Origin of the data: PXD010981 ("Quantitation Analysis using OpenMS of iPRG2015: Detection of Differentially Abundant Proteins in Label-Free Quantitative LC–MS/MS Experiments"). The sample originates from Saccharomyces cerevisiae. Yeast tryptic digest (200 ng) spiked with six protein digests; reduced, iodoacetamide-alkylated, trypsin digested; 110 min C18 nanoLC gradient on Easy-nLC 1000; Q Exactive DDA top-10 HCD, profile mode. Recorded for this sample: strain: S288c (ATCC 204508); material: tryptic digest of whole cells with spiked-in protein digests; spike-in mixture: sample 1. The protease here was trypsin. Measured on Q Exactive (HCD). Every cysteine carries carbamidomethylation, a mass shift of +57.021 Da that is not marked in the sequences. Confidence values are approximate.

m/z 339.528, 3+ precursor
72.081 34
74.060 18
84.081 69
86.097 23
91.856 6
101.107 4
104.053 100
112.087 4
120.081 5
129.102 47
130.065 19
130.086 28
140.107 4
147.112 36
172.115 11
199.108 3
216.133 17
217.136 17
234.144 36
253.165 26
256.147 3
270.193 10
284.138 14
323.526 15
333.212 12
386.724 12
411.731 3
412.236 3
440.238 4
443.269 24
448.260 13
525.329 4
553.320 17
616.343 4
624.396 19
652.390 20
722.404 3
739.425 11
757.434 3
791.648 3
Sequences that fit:
  MLRPWVSK - 99%
Modified residues: none | Calculated monoisotopic mass: 1015.5637 Da | Explained intensity: 75% | Cleavages seen: 6 of 7 | Organism: Saccharomyces cerevisiae | Precursor neutral mass: 1015.562 Da | Order not fixed by the main ion series: P4-W5
Annotated peaks:
72.081  immonium V
74.060  y1^2
84.081  immonium K-17
86.097  immonium L/I
101.107  immonium K
104.053  immonium M
112.087  immonium R-17
129.102  y1-18
130.086  y1-17
147.112  y1
216.133  y2-18
217.136  a2
234.144  y2
270.193  LR internal
284.138  PW internal
333.212  y3
386.724  y6^2
440.238  RPW internal
443.269  y7^2
553.320  LRPW internal
616.343  y5